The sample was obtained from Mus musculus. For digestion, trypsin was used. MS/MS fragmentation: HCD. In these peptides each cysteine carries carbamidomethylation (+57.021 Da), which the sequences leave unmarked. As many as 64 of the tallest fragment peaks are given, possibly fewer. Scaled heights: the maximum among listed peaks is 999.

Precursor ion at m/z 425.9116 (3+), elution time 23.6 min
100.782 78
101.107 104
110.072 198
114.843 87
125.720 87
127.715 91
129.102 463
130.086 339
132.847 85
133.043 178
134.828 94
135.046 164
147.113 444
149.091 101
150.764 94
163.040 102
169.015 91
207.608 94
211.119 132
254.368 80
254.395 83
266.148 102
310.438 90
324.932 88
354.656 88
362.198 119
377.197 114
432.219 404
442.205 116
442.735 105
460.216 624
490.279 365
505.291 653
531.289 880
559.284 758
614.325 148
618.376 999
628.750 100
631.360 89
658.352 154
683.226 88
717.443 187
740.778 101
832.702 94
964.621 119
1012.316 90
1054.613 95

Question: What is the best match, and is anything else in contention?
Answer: ERSSVVIARMK (0.99)

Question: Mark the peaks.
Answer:
  101.107 imm K
  129.102 y1-H2O
  130.086 y1-NH3
  147.113 y1
  432.219 a4
  442.205 b4-H2O
  460.216 b4
  505.291 y4
  531.289 a5
  559.284 b5
  618.376 y5
  658.352 b6
  717.443 y6

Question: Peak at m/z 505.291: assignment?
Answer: At m/z 505.291: y4, corresponding to the last 4 residues (ARMK), charge 1+.

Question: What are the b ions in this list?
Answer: b4, b5 and b6.